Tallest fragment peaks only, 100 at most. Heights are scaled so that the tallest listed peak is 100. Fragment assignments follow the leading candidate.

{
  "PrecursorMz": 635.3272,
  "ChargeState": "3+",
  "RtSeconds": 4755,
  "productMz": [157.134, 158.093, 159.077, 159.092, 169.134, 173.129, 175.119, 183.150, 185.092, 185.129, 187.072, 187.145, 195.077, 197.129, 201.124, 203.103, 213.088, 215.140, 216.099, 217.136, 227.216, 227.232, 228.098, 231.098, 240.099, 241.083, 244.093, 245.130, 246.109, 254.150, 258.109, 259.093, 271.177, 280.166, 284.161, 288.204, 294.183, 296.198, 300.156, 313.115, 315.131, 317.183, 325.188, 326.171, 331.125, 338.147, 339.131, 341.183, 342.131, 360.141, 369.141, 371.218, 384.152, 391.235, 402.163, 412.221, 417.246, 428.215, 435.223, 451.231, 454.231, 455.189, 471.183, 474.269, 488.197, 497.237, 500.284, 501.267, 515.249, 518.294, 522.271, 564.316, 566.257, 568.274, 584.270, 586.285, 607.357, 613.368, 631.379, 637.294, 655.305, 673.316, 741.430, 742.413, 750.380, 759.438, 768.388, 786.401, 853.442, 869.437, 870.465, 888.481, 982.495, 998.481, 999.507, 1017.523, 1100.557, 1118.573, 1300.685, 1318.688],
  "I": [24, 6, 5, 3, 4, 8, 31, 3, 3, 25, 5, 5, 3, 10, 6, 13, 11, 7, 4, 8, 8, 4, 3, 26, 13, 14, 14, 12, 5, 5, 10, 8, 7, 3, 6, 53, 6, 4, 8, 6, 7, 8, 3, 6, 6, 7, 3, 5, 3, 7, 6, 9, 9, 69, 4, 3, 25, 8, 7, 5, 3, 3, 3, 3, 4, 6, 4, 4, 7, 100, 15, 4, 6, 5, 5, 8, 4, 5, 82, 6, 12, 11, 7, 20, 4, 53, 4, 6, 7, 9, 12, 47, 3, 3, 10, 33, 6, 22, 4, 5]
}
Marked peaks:
m/z 157.13: a2
m/z 158.09: y1-NH3
m/z 159.08: internal SA
m/z 173.13: internal SL-CO
m/z 175.12: y1
m/z 185.13: b2
m/z 187.07: internal AD
m/z 187.15: internal LT-CO
m/z 197.13: internal LT-H2O
m/z 201.12: internal SL
m/z 203.10: internal TE-CO
m/z 213.09: internal TE-H2O
m/z 215.14: internal LT
m/z 216.10: internal QS
m/z 228.10: internal SAS-H2O
m/z 231.10: internal TE
m/z 240.10: internal EQ-H2O
m/z 241.08: internal EE-H2O
m/z 244.09: internal DQ
m/z 246.11: internal SAS
m/z 258.11: internal EQ
m/z 259.09: internal EE
m/z 271.18: y2-NH3
m/z 288.20: y2
m/z 300.16: b3
m/z 313.12: internal DQS-H2O
m/z 315.13: internal ADQ
m/z 331.13: internal DQS
m/z 342.13: internal TEE-H2O
m/z 360.14: internal TEE
m/z 371.22: y6-H2O++
m/z 402.16: internal ADQS
m/z 417.25: y3
m/z 428.22: b4
m/z 488.20: internal TEEQ
m/z 497.24: b5-H2O
m/z 500.28: y4-H2O
m/z 501.27: y4-NH3
m/z 515.25: b5
m/z 518.29: y4
m/z 568.27: b6-H2O
m/z 586.29: b6
m/z 613.37: y5-H2O
m/z 631.38: y5
m/z 655.31: b7-H2O
m/z 673.32: b7
m/z 741.43: y6-H2O
m/z 742.41: y6-NH3
m/z 759.44: y6
m/z 768.39: b8-H2O
m/z 786.40: b8
m/z 869.44: b9-H2O
m/z 870.47: y7-H2O
m/z 888.48: y7
m/z 998.48: b10-H2O
m/z 999.51: y8-H2O
m/z 1017.52: y8
m/z 1100.56: y9-H2O
m/z 1118.57: y9
m/z 1300.69: y11-H2O
m/z 1318.69: y11
Best match: LADQSASLTEEQLTELR 99%
Modifications: none; Formula: C79H134N22O32; Mass error: +3.3 ppm; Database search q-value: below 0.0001; Protein match: Spermatogenesis-associated serine-rich protein 2 (spats2, A2VD26); Position in protein: 281-297; Protein's organism: Danio rerio; Measured neutral mass: 1902.960 Da

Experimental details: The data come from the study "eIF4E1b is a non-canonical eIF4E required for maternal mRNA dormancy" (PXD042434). Sample from Danio rerio. Protease: trypsin. Fragmented using HCD.